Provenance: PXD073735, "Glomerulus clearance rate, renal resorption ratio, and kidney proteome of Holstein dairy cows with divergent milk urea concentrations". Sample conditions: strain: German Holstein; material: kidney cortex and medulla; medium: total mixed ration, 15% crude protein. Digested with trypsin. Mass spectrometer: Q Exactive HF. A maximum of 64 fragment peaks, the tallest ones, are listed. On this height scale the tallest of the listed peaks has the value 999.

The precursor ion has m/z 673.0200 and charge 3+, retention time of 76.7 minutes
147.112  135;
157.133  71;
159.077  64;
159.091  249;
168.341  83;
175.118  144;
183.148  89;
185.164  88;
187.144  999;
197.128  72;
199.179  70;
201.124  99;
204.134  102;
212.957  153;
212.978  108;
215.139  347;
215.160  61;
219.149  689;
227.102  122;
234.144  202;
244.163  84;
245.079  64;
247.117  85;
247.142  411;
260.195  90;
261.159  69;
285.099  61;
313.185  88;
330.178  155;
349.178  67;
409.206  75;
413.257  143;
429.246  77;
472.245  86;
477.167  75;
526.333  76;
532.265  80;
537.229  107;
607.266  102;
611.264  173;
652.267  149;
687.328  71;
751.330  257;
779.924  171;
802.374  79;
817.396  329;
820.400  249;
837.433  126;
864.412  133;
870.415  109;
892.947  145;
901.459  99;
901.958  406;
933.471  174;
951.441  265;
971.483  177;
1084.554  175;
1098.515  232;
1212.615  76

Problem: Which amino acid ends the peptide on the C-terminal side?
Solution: That is lysine (K).

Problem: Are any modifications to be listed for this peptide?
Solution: Yes, it bears deamidation on N16.

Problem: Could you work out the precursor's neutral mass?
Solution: The m/z less the proton mass (1.00728), all multiplied by 3, is 2016.038 Da.

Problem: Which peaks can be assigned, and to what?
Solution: y1+ (147.112); a2+ (187.144); b2-H2O+ (197.128); b2+ (215.139); y2+ (234.144); y14++ (779.924); y8+ (820.400); y15++ (837.433); y16-H2O++ (892.947); y16++ (901.958); y9+ (933.471); b8+ (971.483); b9+ (1084.554)

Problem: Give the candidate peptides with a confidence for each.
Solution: TIEDLRDQILGATIEN(deam)SK (0.95)

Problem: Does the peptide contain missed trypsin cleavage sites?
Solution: 1 in total, after R6.

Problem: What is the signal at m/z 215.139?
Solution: For m/z 215.139, the assignment is b2+: the first 2 residues (TI), charge 1+.

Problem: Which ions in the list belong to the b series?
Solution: b2, b8 and b9.

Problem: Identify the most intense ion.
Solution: What appears at m/z 187.144 is a2+, namely the first 2 residues (TI), charge 1+, minus CO.